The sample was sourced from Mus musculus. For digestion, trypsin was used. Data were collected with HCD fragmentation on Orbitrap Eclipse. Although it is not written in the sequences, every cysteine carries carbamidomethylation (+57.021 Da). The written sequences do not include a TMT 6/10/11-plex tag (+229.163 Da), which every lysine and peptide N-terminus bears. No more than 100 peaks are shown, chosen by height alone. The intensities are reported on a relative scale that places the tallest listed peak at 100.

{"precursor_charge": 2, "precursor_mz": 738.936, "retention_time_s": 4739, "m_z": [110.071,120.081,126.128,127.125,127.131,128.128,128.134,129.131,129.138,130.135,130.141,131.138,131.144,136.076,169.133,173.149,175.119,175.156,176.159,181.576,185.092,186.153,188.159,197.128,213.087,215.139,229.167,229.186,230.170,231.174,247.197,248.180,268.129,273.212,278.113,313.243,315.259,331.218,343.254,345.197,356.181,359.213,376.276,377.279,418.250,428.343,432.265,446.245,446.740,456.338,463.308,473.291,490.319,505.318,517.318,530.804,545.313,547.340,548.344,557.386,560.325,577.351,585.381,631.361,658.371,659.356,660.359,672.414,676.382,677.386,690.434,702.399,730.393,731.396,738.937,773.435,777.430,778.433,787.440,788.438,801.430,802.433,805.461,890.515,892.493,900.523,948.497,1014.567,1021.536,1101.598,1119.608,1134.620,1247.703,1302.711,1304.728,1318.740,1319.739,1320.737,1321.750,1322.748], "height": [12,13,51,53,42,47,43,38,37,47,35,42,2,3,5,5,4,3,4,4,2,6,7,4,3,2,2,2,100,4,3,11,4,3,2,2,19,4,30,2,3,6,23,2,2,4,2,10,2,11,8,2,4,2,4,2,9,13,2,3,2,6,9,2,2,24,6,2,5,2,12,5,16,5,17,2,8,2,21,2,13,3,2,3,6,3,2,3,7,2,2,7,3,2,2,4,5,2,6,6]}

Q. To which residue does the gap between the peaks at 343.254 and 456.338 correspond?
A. gap=113.084; residue=leucine or isoleucine (L/I); residue mass=113.084

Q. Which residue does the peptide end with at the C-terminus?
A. Lysine, symbol K.

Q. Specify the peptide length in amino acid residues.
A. The peptide has 9 residues.

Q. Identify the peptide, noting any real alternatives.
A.
* LIESDLNSK - 99%

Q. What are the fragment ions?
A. [(126.128, "reporter ion"), (127.125, "reporter ion"), (127.131, "reporter ion"), (128.128, "reporter ion"), (128.134, "reporter ion"), (129.131, "reporter ion"), (129.138, "reporter ion"), (130.135, "reporter ion"), (130.141, "reporter ion"), (131.138, "reporter ion"), (131.144, "reporter ion"), (230.170, "whole tag"), (231.174, "whole tag M+1"), (315.259, "a1"), (343.254, "b1"), (376.276, "y1"), (377.279, "y1 M+1"), (428.343, "a2"), (456.338, "b2"), (463.308, "y2"), (557.386, "a3"), (560.325, "y3-NH3"), (577.351, "y3"), (585.381, "b3"), (672.414, "b4"), (690.434, "y4"), (738.937, "parent(2+)"), (787.440, "b5"), (788.438, "b5 M+1"), (805.461, "y5"), (892.493, "y6"), (900.523, "b6"), (1014.567, "b7"), (1021.536, "y7"), (1101.598, "b8"), (1134.620, "y8")]

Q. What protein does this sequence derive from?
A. Protein phosphatase 1 regulatory subunit 12B (Ppp1r12b, Q8BG95), residues 318 to 326.

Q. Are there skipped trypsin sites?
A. None were missed.